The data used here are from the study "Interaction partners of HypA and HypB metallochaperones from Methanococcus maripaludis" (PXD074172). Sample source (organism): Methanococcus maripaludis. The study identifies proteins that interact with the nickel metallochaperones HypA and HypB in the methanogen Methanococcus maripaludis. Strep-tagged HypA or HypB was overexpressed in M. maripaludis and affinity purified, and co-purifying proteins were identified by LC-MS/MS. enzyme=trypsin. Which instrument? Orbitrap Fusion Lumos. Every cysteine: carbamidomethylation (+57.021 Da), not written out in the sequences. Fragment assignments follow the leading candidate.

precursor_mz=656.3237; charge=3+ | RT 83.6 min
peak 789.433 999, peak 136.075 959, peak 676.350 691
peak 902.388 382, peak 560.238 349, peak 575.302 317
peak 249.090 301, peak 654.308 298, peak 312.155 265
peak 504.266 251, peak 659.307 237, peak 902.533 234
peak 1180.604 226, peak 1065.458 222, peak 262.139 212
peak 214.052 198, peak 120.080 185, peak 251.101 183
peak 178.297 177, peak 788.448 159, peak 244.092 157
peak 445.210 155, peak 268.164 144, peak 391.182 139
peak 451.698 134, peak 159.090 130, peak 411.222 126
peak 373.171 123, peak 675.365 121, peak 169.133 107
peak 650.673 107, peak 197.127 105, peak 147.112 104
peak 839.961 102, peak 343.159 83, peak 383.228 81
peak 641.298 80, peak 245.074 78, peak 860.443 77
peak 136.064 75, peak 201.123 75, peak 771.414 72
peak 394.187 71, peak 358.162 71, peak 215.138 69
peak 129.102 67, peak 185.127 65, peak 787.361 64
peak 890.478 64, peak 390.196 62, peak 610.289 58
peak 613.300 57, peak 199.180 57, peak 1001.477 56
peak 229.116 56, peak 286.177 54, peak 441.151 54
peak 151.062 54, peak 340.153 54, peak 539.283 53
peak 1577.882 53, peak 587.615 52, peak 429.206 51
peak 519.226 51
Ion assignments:
- y1-H2O, 129.102
- imm Y, 136.075
- y1, 147.112
- internal PV-CO, 169.133
- internal AL, 185.127
- internal PV, 197.127
- internal LT, 215.138
- internal QD, 244.092
- internal Q[Deamidated]D, 245.074
- b2, 249.090
- y2, 262.139
- internal LTA-H2O, 268.164
- internal LTA, 286.177
- internal PVD, 312.155
- internal DVQ, 343.159
- internal LQ[Deamidated]D, 358.162
- y3-H2O, 373.171
- y3, 391.182
- internal PVDV, 411.222
- b4, 445.210
- y4, 504.266
- internal PVDVQ, 539.283
- b5, 560.238
- y5, 575.302
- b6-H2O, 641.298
- internal PVDVQD, 654.308
- b6, 659.307
- y6, 676.350
- b7, 787.361
- y7, 789.433
- b8, 902.388
- b9, 1065.458
- y10, 1180.604
Proposed peptide: TM[Oxidation]PVDVQDYILTALQ[Deamidated]DK
Reliability: 98%
Formula: C86H139N19O31S
Monoisotopic mass: 1965.9605 Da
Error: -5.7 ppm
Bonds covered: 14 of 16
Measured neutral mass: 1965.949 Da